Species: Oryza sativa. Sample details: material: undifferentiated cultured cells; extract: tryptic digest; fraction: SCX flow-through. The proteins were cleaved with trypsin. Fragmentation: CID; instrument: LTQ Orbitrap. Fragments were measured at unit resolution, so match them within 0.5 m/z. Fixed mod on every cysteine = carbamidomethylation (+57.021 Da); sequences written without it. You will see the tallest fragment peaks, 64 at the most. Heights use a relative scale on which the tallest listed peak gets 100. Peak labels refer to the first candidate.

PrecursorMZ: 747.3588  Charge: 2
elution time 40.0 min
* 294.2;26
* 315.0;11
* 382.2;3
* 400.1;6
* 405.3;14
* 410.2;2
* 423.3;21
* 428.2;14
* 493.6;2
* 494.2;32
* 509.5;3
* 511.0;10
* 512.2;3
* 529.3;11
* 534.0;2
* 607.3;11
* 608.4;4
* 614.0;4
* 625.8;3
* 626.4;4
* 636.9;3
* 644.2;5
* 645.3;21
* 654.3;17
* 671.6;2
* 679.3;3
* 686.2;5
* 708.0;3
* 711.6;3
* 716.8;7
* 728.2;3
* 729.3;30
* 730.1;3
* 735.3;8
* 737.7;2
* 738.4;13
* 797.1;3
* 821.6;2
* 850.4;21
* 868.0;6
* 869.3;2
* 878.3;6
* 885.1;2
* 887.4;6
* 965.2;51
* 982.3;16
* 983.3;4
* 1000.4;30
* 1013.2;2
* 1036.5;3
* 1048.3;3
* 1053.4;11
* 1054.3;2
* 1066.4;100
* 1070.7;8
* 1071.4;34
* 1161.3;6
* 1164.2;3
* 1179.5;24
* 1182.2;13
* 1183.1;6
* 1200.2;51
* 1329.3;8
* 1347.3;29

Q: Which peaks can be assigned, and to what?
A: 294.2 -> y2 +FK | 423.3 -> y3 +E | 494.2 -> y4 +A | 607.3 -> y5 +I | 735.3 -> y6 +Q | 850.4 -> y7 +D | 965.2 -> y8 +D | 1066.4 -> y9 +T | 1179.5 -> y10 +L | 654.3 -> y11++ +Q | 315.0 -> b3 +ADQ | 428.2 -> b4 +L | 529.3 -> b5 +T | 644.2 -> b6 +D | 887.4 -> b8 +DQ | 1000.4 -> b9 +I | 1071.4 -> b10 +A | 645.3 -> y11-H2O++ | 410.2 -> b4-H2O | 511.0 -> b5-H2O | 869.3 -> b8-H2O | 1053.4 -> b10-H2O | 400.1 -> a4 | 738.4 -> parent-H2O++ | 608.4 -> y5 iso1

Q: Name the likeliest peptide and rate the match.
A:
  ADQLTDDQIAEFK (prob. 99%)

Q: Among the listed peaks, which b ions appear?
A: b3, b4, b5, b6, b8, b9 and b10.

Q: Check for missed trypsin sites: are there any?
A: The peptide contains none.

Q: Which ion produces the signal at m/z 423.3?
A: m/z 423.3 is due to y3, that is, the last 3 residues (EFK), charge 1+.

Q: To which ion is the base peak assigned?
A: m/z 1066.4 is labelled y9, which refers to the last 9 residues (TDDQIAEFK), charge 1+.